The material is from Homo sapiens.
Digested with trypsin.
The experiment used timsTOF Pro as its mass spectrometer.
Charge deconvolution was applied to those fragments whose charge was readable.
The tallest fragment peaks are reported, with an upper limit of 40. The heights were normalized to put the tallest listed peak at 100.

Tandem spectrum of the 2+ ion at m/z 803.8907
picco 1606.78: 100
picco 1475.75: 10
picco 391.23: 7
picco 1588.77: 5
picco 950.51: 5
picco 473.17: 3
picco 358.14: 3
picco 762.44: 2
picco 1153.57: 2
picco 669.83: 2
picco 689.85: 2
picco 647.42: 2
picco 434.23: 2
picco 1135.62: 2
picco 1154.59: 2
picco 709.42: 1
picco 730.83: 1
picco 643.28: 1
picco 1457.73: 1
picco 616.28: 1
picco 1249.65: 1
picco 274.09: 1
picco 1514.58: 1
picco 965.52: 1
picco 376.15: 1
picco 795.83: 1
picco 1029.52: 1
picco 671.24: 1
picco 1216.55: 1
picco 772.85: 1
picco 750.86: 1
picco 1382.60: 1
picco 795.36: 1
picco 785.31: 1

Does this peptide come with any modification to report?
No modifications to list.

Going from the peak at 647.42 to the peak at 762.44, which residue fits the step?
The peaks are 115.02 apart, matching aspartate (D) with residue mass 115.03.

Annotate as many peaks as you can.
358.14,b3+
391.23,y3+
473.17,b4+
643.28,b6+
647.42,y5+
689.85,y12++
730.83,b13++
762.44,y6+
1216.55,b11+
1249.65,y11+
1457.73,y13-H2O+
1475.75,y13+
1606.78,prec+

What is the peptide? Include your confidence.
#1 MPEDGLSDDKKPFK - very high

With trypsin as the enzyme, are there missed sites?
missed=1; after K10.

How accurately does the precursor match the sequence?
The deviation from the calculated m/z of 803.8927 is -2.5 ppm.

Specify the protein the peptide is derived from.
Caldesmon (CALD1, Q05682), residues 622 to 635.